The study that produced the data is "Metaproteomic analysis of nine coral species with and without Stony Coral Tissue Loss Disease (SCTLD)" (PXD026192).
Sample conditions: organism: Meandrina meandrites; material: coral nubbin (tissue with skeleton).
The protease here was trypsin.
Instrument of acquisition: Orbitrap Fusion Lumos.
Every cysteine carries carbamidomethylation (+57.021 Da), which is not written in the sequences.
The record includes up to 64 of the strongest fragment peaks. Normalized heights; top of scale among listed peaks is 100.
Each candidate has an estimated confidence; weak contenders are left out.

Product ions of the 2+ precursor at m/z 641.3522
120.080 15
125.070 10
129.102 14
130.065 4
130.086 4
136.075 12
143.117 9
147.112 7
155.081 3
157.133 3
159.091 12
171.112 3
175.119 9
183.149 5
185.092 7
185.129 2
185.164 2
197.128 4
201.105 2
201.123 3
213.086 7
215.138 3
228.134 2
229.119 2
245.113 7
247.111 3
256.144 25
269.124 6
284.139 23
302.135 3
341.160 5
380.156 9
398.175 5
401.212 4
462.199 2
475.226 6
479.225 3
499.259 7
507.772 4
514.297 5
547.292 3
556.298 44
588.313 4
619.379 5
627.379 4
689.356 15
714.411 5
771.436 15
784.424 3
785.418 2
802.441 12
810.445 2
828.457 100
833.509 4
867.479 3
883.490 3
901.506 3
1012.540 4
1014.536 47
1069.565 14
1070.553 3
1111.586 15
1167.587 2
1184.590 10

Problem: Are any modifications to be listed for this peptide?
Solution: Negative.

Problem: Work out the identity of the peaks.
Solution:
m/z 245.113: y2 +PE
m/z 401.212: y3 +R
m/z 514.297: y4 +L
m/z 627.379: y5 +L
m/z 714.411: y6 +S
m/z 771.436: y7 +G
m/z 828.457: y8 +G
m/z 1014.536: y9 +W
m/z 507.772: y9++
m/z 1111.586: y10 +P
m/z 556.298: y10++
m/z 171.112: b2 +GI
m/z 810.445: y8-H2O
m/z 499.259: y9-NH3++
m/z 547.292: y10-H2O++
m/z 143.117: a2
m/z 201.123: internal-SL
m/z 256.144: internal-PW-CO
m/z 284.139: internal-PW
m/z 341.160: internal-PWG
m/z 159.091: imm(W)

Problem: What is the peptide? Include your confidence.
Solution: GIPWGGSLLRPE (confident, 99%)